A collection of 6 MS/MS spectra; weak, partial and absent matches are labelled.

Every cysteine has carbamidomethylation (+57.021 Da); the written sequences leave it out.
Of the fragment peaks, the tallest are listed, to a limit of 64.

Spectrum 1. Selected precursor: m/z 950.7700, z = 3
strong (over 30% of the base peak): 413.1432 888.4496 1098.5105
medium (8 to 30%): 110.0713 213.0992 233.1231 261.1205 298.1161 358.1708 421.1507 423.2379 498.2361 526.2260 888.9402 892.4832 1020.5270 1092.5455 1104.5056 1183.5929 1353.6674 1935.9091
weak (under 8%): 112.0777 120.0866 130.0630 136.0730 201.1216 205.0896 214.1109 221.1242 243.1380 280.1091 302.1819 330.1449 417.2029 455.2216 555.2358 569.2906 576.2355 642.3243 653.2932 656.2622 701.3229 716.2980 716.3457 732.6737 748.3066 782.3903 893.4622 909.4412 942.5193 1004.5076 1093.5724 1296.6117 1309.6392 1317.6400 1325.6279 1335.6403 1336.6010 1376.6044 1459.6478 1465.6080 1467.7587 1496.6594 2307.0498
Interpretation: [-17.0265]-QWDLEPYCPSTNQRPPPNYTPIHG
Estimated confidence: 0.90
What each peak is: imm. H = 110.0713, imm. Y = 136.0730, y2 = 213.0992, internal PY = 261.1205, b2-H2O = 280.1091, b2 = 298.1161, b3 = 413.1432, internal PYC = 421.1507, y4 = 423.2379, a4 = 498.2361, b4 = 526.2260, y16^2+ = 888.4496, y10 = 1092.5455, y19^2+ = 1098.5105, y17 = 1935.9091, y20-H2O = 2307.0498

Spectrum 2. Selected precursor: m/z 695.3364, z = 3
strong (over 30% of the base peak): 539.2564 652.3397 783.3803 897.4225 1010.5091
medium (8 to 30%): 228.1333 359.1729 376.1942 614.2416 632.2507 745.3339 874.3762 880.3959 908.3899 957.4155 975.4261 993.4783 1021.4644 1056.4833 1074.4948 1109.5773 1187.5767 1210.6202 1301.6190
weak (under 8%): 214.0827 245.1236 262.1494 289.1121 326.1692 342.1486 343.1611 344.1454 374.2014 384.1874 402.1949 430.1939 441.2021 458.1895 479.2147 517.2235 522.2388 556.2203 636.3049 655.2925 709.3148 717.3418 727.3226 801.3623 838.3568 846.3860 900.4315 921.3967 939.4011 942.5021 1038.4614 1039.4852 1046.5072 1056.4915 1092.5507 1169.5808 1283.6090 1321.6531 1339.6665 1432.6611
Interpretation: SSGGIDDIETVINMLYNSR
Estimated confidence: 0.99
What each peak is: b3-H2O = 214.0827, internal IN = 228.1333, y2-NH3 = 245.1236, y2 = 262.1494, b4 = 289.1121, internal GGID = 343.1611, internal IDD = 344.1454, internal INM = 359.1729, a5 = 374.2014, y3 = 376.1942, b5-H2O = 384.1874, b5 = 402.1949, b6 = 517.2235, internal NMLY = 522.2388, y4 = 539.2564, b7-H2O = 614.2416, b7 = 632.2507, y5 = 652.3397, a8 = 717.3418, b8-H2O = 727.3226, b8 = 745.3339, y6 = 783.3803, a9 = 846.3860, b9 = 874.3762, y7-NH3 = 880.3959, y7 = 897.4225, b10-H2O = 957.4155, b10 = 975.4261, y8-NH3 = 993.4783, y8 = 1010.5091, b11-H2O = 1056.4833, b11 = 1074.4948, y9-NH3 = 1092.5507, y9 = 1109.5773, b12 = 1187.5767, y10 = 1210.6202, b13-H2O = 1283.6090, b13 = 1301.6190, y11-H2O = 1321.6531, y11 = 1339.6665, b14 = 1432.6611

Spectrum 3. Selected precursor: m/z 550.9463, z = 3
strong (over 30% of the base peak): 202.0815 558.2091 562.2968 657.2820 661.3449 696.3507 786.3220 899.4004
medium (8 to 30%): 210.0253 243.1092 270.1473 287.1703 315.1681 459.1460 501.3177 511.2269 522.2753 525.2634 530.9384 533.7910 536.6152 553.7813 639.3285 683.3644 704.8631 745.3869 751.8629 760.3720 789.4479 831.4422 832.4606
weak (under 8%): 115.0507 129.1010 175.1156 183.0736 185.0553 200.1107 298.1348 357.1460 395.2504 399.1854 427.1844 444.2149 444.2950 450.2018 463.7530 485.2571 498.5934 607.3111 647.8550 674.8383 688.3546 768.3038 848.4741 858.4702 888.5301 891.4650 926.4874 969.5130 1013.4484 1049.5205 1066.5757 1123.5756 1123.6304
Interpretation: unidentified

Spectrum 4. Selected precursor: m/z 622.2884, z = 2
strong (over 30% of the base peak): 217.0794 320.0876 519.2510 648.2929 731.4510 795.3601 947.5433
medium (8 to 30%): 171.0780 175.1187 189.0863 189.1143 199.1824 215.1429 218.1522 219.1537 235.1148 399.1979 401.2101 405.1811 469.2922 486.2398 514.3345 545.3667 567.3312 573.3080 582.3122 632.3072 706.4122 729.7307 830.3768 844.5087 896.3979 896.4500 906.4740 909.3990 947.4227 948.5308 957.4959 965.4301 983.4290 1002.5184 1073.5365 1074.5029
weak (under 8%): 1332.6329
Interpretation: no peptide assigned

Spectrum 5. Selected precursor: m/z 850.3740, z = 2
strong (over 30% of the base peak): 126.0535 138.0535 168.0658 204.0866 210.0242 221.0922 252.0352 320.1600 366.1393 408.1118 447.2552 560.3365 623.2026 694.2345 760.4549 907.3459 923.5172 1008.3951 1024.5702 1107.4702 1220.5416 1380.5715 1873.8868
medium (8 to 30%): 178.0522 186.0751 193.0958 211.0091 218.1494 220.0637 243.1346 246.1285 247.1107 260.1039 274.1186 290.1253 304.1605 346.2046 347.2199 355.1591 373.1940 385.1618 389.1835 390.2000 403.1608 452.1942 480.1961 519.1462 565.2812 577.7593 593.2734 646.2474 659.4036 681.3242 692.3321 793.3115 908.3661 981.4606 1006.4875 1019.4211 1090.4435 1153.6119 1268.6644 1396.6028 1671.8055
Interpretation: no peptide assigned

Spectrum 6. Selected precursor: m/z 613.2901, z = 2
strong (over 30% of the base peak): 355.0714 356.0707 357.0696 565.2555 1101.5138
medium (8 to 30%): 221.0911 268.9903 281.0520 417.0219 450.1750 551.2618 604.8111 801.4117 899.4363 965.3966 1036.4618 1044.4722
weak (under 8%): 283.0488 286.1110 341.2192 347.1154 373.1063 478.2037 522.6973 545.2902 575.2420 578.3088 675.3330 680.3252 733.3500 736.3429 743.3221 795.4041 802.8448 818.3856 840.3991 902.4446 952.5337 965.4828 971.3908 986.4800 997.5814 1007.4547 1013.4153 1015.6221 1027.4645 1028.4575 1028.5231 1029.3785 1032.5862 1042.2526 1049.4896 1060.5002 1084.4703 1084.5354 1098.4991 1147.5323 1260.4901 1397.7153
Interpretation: no reliable match

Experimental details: The sample analysed here came from Sus scrofa domesticus. The study compares the proteome of fresh and frozen-thawed boar spermatozoa taken from the cauda epididymis and from the ejaculate of the same boars, which differ in how well they survive freezing. Four sperm sources (fresh and frozen-thawed, epididymal and ejaculated) were quantified by SWATH with three technical replicates each. The sample: material: spermatozoa. The peptides result from digestion with trypsin. The instrument used was TripleTOF 5600.